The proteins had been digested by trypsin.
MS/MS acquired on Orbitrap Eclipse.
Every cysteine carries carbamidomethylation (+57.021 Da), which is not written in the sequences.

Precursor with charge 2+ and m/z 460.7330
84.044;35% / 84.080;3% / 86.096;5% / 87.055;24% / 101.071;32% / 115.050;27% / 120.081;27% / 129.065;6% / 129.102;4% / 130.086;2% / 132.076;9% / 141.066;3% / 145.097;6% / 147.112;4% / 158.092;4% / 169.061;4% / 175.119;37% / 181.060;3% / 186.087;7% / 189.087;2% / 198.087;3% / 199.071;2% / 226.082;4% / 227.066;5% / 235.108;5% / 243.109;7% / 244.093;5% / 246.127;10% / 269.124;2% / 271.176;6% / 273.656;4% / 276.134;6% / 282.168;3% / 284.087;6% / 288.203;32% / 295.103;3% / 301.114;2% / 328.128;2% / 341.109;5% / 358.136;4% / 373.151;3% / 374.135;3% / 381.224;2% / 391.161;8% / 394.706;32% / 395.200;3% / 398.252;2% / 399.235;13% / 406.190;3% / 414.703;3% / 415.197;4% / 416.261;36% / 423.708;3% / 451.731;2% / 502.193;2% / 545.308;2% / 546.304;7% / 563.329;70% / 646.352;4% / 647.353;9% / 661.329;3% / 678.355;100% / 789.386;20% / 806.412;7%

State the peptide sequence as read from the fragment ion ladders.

Precursor m/z = 460.7330, charge = 2+, neutral mass = 919.451 Da.

y ladder, starting at 19.018 for water plus a proton, read from the C-terminus:
y1 175.119: +156.101 = R
y2 288.203: +113.084 = L/I
y3 416.261: +128.058 = Q
y4 563.329: +147.068 = F
y5 678.355: +115.026 = D
y6 806.412: +128.057 = Q
Last y -> MH+ (whole peptide): 114.05 = perhaps N, or G + G

Start at 1.007 (a proton) and follow the b series from the N-terminus:
b 115.050: +114.043 = perhaps N, or G + G
b 243.109: +128.059 = Q
b 358.136: +115.027 = D

What the steps support is {114.043}QDFQLR; they leave the rest open. Each L may be isoleucine.

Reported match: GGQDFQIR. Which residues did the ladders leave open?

114.043 Da is GG, whose residues add up to 114.043.
The whole peptide comes to 919.451 Da, against 919.451 measured.

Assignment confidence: very strong
Fragment annotation:
- y1+, 175.12
- y2+, 288.20
- y3+, 416.26
- y4+, 563.33
- y4++, 282.17
- y5+, 678.36
- y6+, 806.41
- b2+, 115.05
- b3+, 243.11
- b4+, 358.14
- y1-NH3+, 158.09
- y2-NH3+, 271.18
- y3-H2O+, 398.25
- y3-NH3+, 399.24
- y4-NH3+, 546.30
- y4-NH3++, 273.66
- y5-NH3+, 661.33
- y6-NH3+, 789.39
- y6-H2O++, 394.71
- y6-NH3++, 395.20
- y7-NH3++, 423.71
- b3-NH3+, 226.08
- b4-NH3+, 341.11
- a2+, 87.06
- parent-H2O++, 451.73
- int GQ, 186.09
- int QD, 244.09
- int FQ, 276.13
- int GQD, 301.11
- int QDF, 391.16
- Q-NH3 immonium, 84.04
- L/I immonium, 86.10
- Q immonium, 101.07
- F immonium, 120.08